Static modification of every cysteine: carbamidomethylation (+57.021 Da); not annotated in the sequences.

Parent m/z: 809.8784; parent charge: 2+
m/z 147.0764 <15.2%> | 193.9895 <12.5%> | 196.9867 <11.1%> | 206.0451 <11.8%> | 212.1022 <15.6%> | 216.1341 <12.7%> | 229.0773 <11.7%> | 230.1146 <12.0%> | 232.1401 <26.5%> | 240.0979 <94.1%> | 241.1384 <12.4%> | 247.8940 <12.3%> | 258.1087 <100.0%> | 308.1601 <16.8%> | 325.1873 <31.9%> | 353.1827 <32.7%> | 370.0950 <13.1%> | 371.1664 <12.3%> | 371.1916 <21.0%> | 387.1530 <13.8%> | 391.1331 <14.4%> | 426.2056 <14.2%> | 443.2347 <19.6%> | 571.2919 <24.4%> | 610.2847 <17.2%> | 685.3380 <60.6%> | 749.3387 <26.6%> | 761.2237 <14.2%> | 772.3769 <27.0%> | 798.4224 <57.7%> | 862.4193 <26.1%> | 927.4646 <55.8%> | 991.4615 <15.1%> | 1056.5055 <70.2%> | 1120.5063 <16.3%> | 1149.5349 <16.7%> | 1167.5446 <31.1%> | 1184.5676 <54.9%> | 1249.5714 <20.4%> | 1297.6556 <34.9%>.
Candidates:
1. EQIQEEINQQM[Oxidation]GR (99%)
Modified residues: oxidation on M11; Molecular formula: C64H107N21O26S; Explained intensity: 72%; Bonds covered: 7 of 12; Species: Caenorhabditis elegans
Assigned peaks: 230.1146 a2, 232.1401 y2, 240.0979 b2-H2O, 258.1087 b2, 353.1827 b3-H2O, 371.1664 int NQQ, 371.1916 b3, 387.1530 int QEE, 443.2347 y4-CH4SO, 571.2919 y5-CH4SO, 610.2847 b5-H2O, 685.3380 y6-CH4SO, 749.3387 y6, 798.4224 y7-CH4SO, 862.4193 y7, 927.4646 y8-CH4SO, 991.4615 y8, 1056.5055 y9-CH4SO, 1120.5063 y9, 1184.5676 y10-CH4SO, 1297.6556 y11-CH4SO

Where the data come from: The sample was taken from Caenorhabditis elegans. Sample details: strain: syp-4::ha(ie29); gfp::cosa-1(meIs8); genotype: HA-tagged SYP-4, GFP-tagged COSA-1; material: meiotic nuclei from germline; time: young adult (48 hours after L1); medium: peptone-enriched nematode growth medium with E. coli OP50; treatment: bait: anti-HA antibody (SYP-4::HA); extract: anti-HA immunoprecipitation, in-gel digestion. The protein sample was treated with chymotrypsin for digestion.